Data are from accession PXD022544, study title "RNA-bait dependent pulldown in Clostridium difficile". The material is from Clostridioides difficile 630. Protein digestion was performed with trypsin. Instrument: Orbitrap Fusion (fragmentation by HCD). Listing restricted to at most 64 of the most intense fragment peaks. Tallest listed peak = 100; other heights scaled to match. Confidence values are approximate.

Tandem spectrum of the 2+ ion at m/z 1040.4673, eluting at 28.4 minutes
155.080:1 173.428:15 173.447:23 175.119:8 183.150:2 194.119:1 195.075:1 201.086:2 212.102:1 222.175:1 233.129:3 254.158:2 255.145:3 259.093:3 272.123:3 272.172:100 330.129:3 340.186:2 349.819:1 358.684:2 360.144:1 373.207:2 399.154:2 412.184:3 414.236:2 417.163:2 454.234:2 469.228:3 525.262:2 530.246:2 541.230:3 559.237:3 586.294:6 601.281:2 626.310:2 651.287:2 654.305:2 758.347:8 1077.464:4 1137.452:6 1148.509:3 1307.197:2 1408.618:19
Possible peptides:
#1 AAEETGLPYAGFDGDQADPR	very likely, 90%
Mods: none
Calculated mass: 2078.9181 Da
Matched intensity: 68%
Cleavages seen: 9 of 19
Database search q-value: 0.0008
Measured neutral mass: 2078.920 Da
Explained peaks: 175.12 y1; 201.09 int AE; 255.15 y2-NH3; 259.09 int EE; 272.12 b3; 272.17 y2; 330.13 int AEE; 360.14 int EET; 412.18 int QADP; 417.16 int EETG; 541.23 b6-H2O; 559.24 b6; 586.29 y5; 654.31 b7-H2O; 758.35 y7; 1077.46 y10; 1148.51 y11; 1408.62 y13